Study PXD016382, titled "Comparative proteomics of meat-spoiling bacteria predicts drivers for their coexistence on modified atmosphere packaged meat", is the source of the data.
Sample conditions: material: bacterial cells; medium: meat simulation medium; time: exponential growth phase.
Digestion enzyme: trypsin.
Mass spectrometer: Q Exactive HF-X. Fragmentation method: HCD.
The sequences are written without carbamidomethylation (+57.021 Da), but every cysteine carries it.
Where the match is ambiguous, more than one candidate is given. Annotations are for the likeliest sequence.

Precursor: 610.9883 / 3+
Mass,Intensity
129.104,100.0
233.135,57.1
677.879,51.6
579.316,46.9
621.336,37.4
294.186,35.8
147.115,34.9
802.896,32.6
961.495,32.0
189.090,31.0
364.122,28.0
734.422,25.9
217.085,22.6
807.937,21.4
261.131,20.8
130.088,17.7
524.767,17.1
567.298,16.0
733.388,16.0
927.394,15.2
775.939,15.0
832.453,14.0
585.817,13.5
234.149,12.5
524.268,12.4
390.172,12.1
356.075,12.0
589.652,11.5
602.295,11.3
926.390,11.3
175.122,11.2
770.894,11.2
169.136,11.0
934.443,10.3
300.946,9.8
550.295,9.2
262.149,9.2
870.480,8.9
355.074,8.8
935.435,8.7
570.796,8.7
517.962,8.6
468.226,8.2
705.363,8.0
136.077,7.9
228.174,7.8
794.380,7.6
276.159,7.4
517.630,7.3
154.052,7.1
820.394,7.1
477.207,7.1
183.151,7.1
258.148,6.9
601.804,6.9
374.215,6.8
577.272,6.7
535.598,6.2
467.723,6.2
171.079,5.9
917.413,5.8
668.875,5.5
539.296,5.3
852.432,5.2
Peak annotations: 129.104 (y1-H2O) | 130.088 (y1-NH3) | 147.115 (y1) | 189.090 (a2) | 217.085 (b2) | 234.149 (y2) | 364.122 (b3) | 374.215 (int. M(ox)II) | 390.172 (int. EM(ox)I) | 477.207 (b4) | 550.295 (y9^2) | 585.817 (y10^2) | 589.652 (precursor-CH4SO^3) | 621.336 (y11^2) | 668.875 (y12-H2O^2) | 677.879 (y12^2) | 734.422 (y13^2) | 775.939 (y14-CH4SO^2) | 807.937 (y14^2) | 870.480 (y7)
Proposed peptides:
1. SEM(ox)IIAATQHKEELSK [0.99]
Formula: C77H131N21O28S
Precursor error: +13.0 ppm
Backbone bonds with an ion: 9 of 15
Taxon: Carnobacterium divergens
Neutral mass: 1829.943 Da
Order not fixed by the main ion series: S1-E2, T8-Q9, H10-L14